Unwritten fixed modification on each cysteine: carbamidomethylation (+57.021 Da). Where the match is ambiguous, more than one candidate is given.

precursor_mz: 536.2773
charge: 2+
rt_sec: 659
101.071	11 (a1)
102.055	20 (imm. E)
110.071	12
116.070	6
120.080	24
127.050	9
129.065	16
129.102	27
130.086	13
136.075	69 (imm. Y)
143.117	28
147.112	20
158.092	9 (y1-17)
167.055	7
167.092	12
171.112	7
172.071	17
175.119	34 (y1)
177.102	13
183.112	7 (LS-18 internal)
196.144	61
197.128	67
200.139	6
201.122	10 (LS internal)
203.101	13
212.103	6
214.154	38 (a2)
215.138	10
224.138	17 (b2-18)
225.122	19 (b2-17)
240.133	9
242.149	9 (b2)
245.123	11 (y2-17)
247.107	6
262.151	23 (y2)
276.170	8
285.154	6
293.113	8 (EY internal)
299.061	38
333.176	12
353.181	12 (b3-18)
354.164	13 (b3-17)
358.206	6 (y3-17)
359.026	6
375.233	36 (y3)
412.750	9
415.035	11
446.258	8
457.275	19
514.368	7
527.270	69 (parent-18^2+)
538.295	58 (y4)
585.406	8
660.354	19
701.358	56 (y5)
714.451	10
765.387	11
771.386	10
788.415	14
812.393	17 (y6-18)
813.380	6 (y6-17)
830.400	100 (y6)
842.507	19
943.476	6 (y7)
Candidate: QIEYYLSR
Match confidence: 99%
Mods: none | Chemical formula: C49H74N12O15 | Theoretical neutral mass: 1070.5397 Da | Backbone bonds with an ion: 7 of 7 | Species: Dictyostelium discoideum | Observed mass: 1070.540 Da

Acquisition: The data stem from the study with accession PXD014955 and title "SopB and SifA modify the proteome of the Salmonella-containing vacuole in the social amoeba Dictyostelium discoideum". Organisms in this study: Dictyostelium discoideum and Salmonella enterica subsp. enterica serovar Typhimurium str. 14028S. Conditions of this sample: fraction: gel slice 3. Proteins were digested with trypsin. Run on Q Exactive, fragmented with HCD.